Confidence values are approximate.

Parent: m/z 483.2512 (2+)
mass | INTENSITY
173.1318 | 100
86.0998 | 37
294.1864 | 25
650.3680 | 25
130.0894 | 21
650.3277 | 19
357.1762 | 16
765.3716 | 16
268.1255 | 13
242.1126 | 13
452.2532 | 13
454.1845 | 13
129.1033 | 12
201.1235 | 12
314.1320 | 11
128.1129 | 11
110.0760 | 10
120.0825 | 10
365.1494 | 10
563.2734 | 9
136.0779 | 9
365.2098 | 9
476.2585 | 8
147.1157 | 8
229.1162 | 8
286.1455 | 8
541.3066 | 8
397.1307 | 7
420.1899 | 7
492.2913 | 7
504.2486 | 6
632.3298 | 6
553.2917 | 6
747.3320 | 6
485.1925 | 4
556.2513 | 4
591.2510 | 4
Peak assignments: 147.12 is y1, 294.19 is y2, 365.21 is y3, 452.25 is y4, 553.29 is y5, 650.37 is y6, 765.37 is y7, 201.12 is b2, 129.10 is y1-H2O, 130.09 is y1-NH3, 632.33 is y6-H2O, 173.13 is a2, 229.12 is int(ID), 268.13 is int(PTS-H2O), 286.15 is int(PTS), 314.13 is int(DPT), 357.18 is int(PTSA), 504.25 is int(PTSAF), 120.08 is imm. F
Peptide call: SIDPTSAFK, 99%
Modifications: none | Monoisotopic mass: 964.4866 Da | Precursor mass error: +1.3 ppm | Share of listed intensity explained: 64% | Bond coverage: 7 of 8 | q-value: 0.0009 | Protein: tRNA dimethylallyltransferase (miaA, A0AAE7APZ6) | Position in protein: 150-158 | Order not shown by the fragments: S1-I2

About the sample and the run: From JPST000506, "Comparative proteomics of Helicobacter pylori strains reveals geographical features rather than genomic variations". Experimental condition: organism: Helicobacter pylori. Digestion protease: trypsin.